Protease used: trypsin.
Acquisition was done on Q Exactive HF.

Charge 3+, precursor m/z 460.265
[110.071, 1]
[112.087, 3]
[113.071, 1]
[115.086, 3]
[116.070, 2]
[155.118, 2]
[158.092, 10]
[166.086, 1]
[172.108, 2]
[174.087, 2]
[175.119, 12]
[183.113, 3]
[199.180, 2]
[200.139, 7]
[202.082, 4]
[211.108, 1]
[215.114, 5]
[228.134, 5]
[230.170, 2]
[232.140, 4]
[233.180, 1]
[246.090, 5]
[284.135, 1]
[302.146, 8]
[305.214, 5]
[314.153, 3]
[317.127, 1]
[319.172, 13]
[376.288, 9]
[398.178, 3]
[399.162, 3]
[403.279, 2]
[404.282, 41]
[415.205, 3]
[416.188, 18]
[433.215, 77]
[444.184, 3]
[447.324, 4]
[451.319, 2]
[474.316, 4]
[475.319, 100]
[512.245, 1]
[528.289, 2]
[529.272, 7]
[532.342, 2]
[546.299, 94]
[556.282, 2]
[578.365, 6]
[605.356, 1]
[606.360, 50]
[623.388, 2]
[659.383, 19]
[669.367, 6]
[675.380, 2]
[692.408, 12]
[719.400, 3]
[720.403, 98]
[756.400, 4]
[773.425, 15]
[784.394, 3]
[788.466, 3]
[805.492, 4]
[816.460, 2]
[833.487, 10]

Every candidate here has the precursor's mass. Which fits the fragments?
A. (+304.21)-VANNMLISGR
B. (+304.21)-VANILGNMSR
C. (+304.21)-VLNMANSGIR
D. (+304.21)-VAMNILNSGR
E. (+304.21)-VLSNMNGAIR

It's D: (+304.21)-VAMNILNSGR.

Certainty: 99%
Peak assignments:
- 112.087: R-NH3 immonium
- 158.092: y1-NH3
- 174.087: internal NS-CO
- 175.119: y1
- 200.139: internal NI-CO
- 202.082: internal NS
- 215.114: y2-NH3
- 228.134: internal NI
- 232.140: y2
- 246.090: internal MN
- 302.146: y3-NH3
- 305.214: whole tag
- 317.127: internal AMN
- 319.172: y3
- 376.288: a1
- 404.282: b1
- 415.205: y4-H2O
- 416.188: y4-NH3
- 433.215: y4
- 447.324: a2
- 475.319: b2
- 528.289: y5-H2O
- 529.272: y5-NH3
- 546.299: y5
- 578.365: a3
- 606.360: b3
- 659.383: y6
- 692.408: a4
- 720.403: b4
- 756.400: y7-NH3
- 773.425: y7
- 805.492: a5
- 816.460: b5-NH3
- 833.487: b5